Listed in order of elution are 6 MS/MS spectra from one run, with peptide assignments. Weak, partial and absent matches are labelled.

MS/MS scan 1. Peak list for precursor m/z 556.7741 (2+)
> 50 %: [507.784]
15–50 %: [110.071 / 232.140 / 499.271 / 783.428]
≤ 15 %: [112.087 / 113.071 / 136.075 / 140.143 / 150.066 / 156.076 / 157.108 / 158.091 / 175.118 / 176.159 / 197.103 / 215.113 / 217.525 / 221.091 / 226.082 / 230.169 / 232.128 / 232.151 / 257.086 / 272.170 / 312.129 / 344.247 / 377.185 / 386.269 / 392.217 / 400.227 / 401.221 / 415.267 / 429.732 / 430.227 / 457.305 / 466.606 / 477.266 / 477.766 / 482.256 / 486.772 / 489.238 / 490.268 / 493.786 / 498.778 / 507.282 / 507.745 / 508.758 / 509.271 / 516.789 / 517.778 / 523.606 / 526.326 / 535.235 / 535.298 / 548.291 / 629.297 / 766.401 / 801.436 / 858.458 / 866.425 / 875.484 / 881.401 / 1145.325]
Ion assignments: 507.784 is parent-H3PO4^2, 232.140 is y2, 783.428 is b6-H3PO4, 175.118 is y1, 112.087 is immonium R-NH3, 386.269 is b1, 629.297 is y7-H3PO4, 230.169 is cleaved tag, 392.217 is b6-H3PO4^2, 526.326 is b3-H3PO4, 489.238 is y5, 881.401 is b6, 157.108 is y1-H2O, 457.305 is b2, 158.091 is y1-NH3, 215.113 is y2-NH3
Candidates, best first:
1. (+229.16)-RAS(+79.97)AADGR - moderate

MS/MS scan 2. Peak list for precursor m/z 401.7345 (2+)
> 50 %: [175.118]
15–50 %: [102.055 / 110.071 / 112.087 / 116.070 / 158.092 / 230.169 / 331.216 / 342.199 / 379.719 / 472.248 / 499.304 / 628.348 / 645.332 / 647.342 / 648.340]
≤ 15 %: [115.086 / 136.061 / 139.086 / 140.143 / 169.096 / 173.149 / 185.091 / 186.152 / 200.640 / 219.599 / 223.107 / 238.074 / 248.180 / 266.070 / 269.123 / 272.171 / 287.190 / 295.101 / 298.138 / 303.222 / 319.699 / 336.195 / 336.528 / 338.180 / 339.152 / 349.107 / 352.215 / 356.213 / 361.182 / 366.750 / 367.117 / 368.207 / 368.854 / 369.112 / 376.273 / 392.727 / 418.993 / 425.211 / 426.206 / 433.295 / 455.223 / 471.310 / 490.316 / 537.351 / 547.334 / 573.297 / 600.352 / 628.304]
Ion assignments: none made
Candidates, best first: not identified

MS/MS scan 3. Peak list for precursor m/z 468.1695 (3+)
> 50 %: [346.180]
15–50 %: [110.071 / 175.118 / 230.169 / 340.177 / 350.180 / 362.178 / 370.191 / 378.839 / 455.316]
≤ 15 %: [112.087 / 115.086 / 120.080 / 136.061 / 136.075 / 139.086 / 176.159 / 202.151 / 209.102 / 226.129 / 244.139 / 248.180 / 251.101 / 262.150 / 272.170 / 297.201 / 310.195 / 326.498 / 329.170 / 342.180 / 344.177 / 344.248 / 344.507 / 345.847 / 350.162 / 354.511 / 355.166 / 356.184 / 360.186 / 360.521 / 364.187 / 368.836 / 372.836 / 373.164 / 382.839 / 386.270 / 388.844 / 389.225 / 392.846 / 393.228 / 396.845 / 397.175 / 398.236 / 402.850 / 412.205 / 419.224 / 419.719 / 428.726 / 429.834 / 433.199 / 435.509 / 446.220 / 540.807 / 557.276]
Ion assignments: none made
Candidates, best first: no confident match

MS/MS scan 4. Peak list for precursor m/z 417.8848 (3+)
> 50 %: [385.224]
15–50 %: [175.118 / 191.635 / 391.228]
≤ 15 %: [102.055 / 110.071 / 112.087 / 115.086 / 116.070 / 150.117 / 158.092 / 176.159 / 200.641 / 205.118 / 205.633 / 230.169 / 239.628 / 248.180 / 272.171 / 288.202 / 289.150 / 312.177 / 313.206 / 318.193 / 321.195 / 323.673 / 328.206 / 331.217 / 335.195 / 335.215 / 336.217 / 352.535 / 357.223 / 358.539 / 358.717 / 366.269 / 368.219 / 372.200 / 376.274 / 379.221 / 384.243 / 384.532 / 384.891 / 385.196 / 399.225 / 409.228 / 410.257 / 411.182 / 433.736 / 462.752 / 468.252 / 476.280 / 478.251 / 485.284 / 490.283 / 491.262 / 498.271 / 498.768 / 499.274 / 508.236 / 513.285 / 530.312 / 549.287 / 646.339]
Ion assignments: 385.224 is parent-H3PO4^3, 175.118 is y1, 433.736 is b6-H3PO4^2, 230.169 is cleaved tag, 288.202 is y2, 112.087 is immonium R-NH3, 384.243 is b2, 335.195 is b4^2, 321.195 is y5-H3PO4^2, 513.285 is b3, 490.283 is b7-H3PO4^2, 102.055 is immonium E, 158.092 is y1-NH3, 357.223 is y3-H3PO4, 399.225 is b5^2
Candidates, best first:
1. (+229.16)-PGERQS(+79.97)IR - high
PTMs: a TMT 6/10/11-plex tag on the N-terminus and phosphorylation on S6 | Chemical formula: C46[13C]4H88N16[15N]O18P | Calculated monoisotopic mass: 1250.6335 Da | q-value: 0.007 | From protein: Protein-glutamine gamma-glutamyltransferase K (tgm1l1, A0ACD6B7Y3)

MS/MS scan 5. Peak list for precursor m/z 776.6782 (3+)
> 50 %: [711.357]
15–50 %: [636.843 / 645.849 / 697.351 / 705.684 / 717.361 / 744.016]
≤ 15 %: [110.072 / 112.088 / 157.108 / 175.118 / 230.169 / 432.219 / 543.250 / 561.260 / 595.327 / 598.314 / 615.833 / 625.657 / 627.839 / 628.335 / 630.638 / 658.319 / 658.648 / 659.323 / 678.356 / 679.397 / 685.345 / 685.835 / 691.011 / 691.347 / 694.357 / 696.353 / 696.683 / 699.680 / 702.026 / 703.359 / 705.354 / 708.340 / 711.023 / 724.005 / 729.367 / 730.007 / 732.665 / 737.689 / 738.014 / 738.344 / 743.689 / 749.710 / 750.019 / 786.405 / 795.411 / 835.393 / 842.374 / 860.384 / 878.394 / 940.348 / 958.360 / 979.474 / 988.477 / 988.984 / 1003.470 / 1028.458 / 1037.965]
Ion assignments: none made
Candidates, best first: unassigned

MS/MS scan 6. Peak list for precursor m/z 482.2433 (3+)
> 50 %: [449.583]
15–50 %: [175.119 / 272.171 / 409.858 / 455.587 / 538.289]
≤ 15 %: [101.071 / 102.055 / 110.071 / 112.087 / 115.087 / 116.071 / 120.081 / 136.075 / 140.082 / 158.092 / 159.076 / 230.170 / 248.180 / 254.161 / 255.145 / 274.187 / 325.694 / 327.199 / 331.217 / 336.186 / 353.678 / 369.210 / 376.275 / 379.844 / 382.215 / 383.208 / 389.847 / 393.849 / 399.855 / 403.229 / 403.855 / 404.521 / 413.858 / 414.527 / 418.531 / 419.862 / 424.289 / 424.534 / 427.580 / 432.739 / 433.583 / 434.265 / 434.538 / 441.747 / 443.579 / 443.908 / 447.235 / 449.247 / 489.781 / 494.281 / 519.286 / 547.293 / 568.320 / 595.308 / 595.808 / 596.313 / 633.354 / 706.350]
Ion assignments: 449.583 is parent-H3PO4^3, 272.171 is y2, 538.289 is b7-H3PO4^2, 175.119 is y1, 230.170 is cleaved tag, 447.235 is b5^2, 112.087 is immonium R-NH3, 136.075 is immonium Y, 158.092 is y1-NH3, 102.055 is immonium E, 255.145 is y2-NH3, 633.354 is b3-NH3, 331.217 is b1, 494.281 is b2, 568.320 is y5-H3PO4, 325.694 is b3^2, 254.161 is y2-H2O
Candidates, best first:
1. (+229.16)-TYRENIS(+79.97)PR - high
PTMs: a TMT 6/10/11-plex tag on the N-terminus and phosphorylation on S7 | Chemical formula: C56[13C]4H99N17[15N]O21P | Calculated monoisotopic mass: 1443.7074 Da | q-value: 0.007 | From protein: BRD4-interacting chromatin-remodeling complex-associated protein isoform X1 (bicra, A0A8M2B5V9)

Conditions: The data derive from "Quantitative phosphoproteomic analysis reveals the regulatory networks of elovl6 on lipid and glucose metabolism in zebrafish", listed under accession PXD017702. Origin (species): Danio rerio. The study asks how loss of the fatty acid elongase elovl6 rewires lipid and glucose metabolism in zebrafish liver. Livers of wild-type and elovl6 knockout fish (three fish pooled per sample, three samples per genotype) were analysed by transcriptomics, TMT proteomics and TMT phosphoproteomics. These runs are high-pH fractions of one TMT-labelled, phosphopeptide-enriched pool holding both genotypes. The proteins had been digested by trypsin. Fragmentation was carried out by HCD, with Q Exactive Plus as the instrument.